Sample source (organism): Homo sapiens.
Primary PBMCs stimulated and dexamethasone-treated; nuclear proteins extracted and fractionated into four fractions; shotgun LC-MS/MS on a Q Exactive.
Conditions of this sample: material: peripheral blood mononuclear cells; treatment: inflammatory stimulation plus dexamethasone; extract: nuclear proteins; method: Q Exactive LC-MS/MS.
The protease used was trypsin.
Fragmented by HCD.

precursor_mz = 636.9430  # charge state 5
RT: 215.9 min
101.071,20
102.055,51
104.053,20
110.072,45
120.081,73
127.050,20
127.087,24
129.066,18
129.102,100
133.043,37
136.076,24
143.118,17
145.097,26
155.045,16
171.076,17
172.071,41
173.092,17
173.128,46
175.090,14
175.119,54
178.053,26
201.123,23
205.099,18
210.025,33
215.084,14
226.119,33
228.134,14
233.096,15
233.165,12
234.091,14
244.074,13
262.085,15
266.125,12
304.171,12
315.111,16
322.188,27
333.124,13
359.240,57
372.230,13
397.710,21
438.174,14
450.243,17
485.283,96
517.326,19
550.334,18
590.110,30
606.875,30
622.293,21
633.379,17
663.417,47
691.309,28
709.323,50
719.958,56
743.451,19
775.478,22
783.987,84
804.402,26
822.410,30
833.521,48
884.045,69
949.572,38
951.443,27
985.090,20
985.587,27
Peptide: ALHQGDSLEC[+57.0215]TAMTVQILLKLDRLDLAR
P(correct): 99%
Modified residues: carbamidomethylation on C10 | Elemental formula: C136H234N40O43S2 | Protein: Coatomer subunit epsilon (COPE, O14579) | Taxon: Homo sapiens | Neutral mass: 3179.679 Da | Stretches of unproven order: A1-H3, G5-D6, E9-T11, K20-D22, R23-D25, L26-A27
Peak labels: 783.99 [y13++], 884.05 [y15++], 359.24 [y3+], 719.96 [y12++], 175.12 [y1+], 102.06 [E immonium], 709.32 [b7+], 833.52 [y14++], 663.42 [y11++], 173.13 [int SL-CO], 110.07 [H immonium], 949.57 [y16++], 133.04 [C(cam) immonium], 606.88 [y10++], 822.41 [b8+], 691.31 [b7-H2O+], 985.59 [y17++ M+1], 322.19 [b3+], 804.40 [b8-H2O+], 145.10 [int TA-CO], 201.12 [int SL], 775.48 [y13-NH3++], 622.29 [b6+], 101.07 [Q immonium], 985.09 [y17++], 104.05 [M immonium], 743.45 [y6+], 205.10 [int MT-CO], 550.33 [y9++], 173.09 [int TA], 450.24 [b4+], 633.38 [y16+++], 315.11 [int C[+57.0215]TA-H2O], 233.10 [int MT], 262.09 [int C[+57.0215]T], 234.09 [int C[+57.0215]T-CO], 438.17 [int HQGD], 215.08 [int MT-H2O], 228.13 [int VQ], 244.07 [int C[+57.0215]T-H2O], 333.12 [int C[+57.0215]TA], 372.23 [y6++], 266.13 [int HQ]